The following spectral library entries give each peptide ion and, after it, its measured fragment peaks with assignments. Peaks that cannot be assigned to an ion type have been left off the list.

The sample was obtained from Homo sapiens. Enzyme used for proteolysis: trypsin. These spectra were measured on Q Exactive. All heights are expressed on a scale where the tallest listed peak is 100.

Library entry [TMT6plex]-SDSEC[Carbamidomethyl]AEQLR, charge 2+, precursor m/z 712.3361
112.0864	14	imm R-NH3
133.0424	12	imm C(cam)
158.0920	21	y1-NH3
175.1185	45	y1
230.1696	100	whole tag
288.2015	6	y2
317.2015	26	b1
361.1172	5	internal-EC[Carbamidomethyl]A
399.2346	6	y3-NH3
416.2626	7	y3
432.2275	23	b2
620.3057	6	a4
648.3043	17	b4
776.3708	12	y6
780.3403	7	a5
808.3256	23	b5
851.3795	7	a6
879.3713	13	b6
992.4441	27	y8
1008.4094	18	b7
1107.4740	8	y9
Match probability: 99%

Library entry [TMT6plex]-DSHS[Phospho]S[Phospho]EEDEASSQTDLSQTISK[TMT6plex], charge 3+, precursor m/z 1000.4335
110.0708	7	imm H
201.1232	9	internal-LS
216.0977	9	internal-SQ
230.1697	37	whole tag
245.0767	6	internal-ED
317.1446	6	internal-SQT
345.1967	30	b1
376.2749	40	y1
432.2290	16	b2
463.3067	100	y2
467.6798	21	b6-H3PO4^2+
532.1966	6	b7-H3PO4^2+
541.2921	9	a3
551.2816	6	b3-H2O
569.2875	38	b3
576.3897	48	y3
589.7126	33	b8-H3PO4^2+
638.3080	26	b4-H3PO4
638.7014	23	b8^2+
654.2349	22	b9-H3PO4^2+
677.4393	47	y4
689.7541	10	b10-H3PO4^2+
703.2249	12	b9^2+
805.4970	16	y5
874.5219	11	y6-H2O
892.5284	45	y6
1005.6132	14	y7
1221.6827	8	y9
Match probability: 99%

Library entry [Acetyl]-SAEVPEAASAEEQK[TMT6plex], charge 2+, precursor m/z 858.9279
159.0759	3	internal-AS
173.0913	5	a2
183.0760	85	b2-H2O
199.1071	20	internal-PE-CO
201.0864	100	b2
201.1229	2	internal-EV-CO
227.1019	35	internal-PE
229.1182	2	internal-EV
230.1696	32	whole tag
288.1180	2	internal-SAE
298.1388	39	internal-PEA
302.1340	8	a3
312.1180	4	b3-H2O
330.1284	62	b3
369.1756	8	internal-PEAA
376.2747	29	y1
397.2071	2	internal-AEVP
411.1870	3	b4-H2O
429.1967	4	b4
456.2087	2	internal-PEAAS
486.3248	2	y2-H2O
487.3074	6	y2-NH3
504.3328	28	y2
527.2430	2	internal-PEAASA
615.3662	5	y3-H2O
633.3752	24	y3
744.4054	4	y4-H2O
762.4172	20	y4
833.4532	15	y5
902.4771	5	y6-H2O
920.4852	24	y6
973.5084	3	y7-H2O
991.5216	16	y7
1062.5587	15	y8
1173.5909	3	y9-H2O
1191.6069	5	y9
1270.6416	4	y10-H2O
1271.6261	2	y10-NH3
1288.6555	28	y10
Match probability: 99%

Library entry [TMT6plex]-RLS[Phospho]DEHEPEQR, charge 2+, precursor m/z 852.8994
110.0707	18	imm H
112.0863	23	imm R-NH3
158.0918	20	y1-NH3
175.1185	64	y1
230.1697	80	whole tag
286.1501	14	y2-NH3
303.1763	69	y2
355.1605	21	internal-PEQ
386.2696	42	b1
512.2445	22	y4-NH3
529.2708	76	y4
568.3778	22	b3-H3PO4
683.4009	47	b4-H3PO4
803.9073	100	p-H3PO4^2+
812.4448	11	b5-H3PO4
906.4037	10	y7-H2O
924.4139	44	y7
949.5031	16	b6-H3PO4
1078.5449	23	b7-H3PO4
1108.4706	10	y9-H3PO4
1221.5430	14	y10-H3PO4
Match probability: 99%